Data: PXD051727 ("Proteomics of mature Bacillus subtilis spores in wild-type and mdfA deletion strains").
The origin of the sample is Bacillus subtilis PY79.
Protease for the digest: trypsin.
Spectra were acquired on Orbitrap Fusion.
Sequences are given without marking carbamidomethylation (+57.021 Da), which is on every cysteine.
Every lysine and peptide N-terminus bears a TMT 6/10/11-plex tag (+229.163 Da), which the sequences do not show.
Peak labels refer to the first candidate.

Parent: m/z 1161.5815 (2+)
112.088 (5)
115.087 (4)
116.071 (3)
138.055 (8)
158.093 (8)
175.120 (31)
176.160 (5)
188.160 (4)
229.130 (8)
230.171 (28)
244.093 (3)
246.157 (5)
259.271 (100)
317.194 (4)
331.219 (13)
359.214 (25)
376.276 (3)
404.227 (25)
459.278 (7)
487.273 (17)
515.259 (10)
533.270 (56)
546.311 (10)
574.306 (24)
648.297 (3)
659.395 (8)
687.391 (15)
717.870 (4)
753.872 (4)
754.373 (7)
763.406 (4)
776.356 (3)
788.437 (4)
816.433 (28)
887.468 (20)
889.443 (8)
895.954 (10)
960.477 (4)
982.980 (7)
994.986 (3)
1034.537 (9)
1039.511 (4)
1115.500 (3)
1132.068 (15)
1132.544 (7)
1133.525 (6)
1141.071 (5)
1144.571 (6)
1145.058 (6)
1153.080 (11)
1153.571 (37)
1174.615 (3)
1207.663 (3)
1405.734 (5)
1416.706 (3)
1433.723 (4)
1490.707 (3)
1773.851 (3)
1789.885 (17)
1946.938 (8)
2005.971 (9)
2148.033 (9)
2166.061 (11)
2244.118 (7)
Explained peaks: 175.120 y1+ | 246.157 y2+ | 317.194 y3+ | 404.227 y4+ | 533.270 y5+ | 648.297 y6+ | 776.356 y7+ | 889.443 y8+ | 753.872 y13++ | 359.214 b1+ | 487.273 b2+ | 574.306 b3+ | 687.391 b4+ | 816.433 b5+ | 887.468 b6+ | 1034.537 b7+ | 1433.723 b10+ | 1789.885 b13+ | 2005.971 b15+ | 2148.033 b17+ | 158.093 y1-NH3+ | 229.130 y2-NH3+ | 515.259 y5-H2O+ | 1115.500 y10-NH3+ | 1946.938 y17-NH3+ | 1416.706 b10-NH3+ | 994.986 b15-NH3++ | 331.219 a1+ | 459.278 a2+ | 546.311 a3+ | 659.395 a4+ | 788.437 a5+ | 1405.734 a10+ | 1153.080 precursor-NH3++ | 244.093 int NE | 112.088 imm(R-NH3) | 230.171 tag ion
What it could be: {"EQSIEAFRNEIQDESAAR": "near certain"}
Chemical formula: C94[13C]4H157N28[15N]O36 | Calculated mass: 2321.1451 Da | Precursor mass error: +1.5 ppm | Matched intensity: 62% | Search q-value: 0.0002 | Observed mass: 2321.148 Da | Order not fixed by the main ion series: R8-E10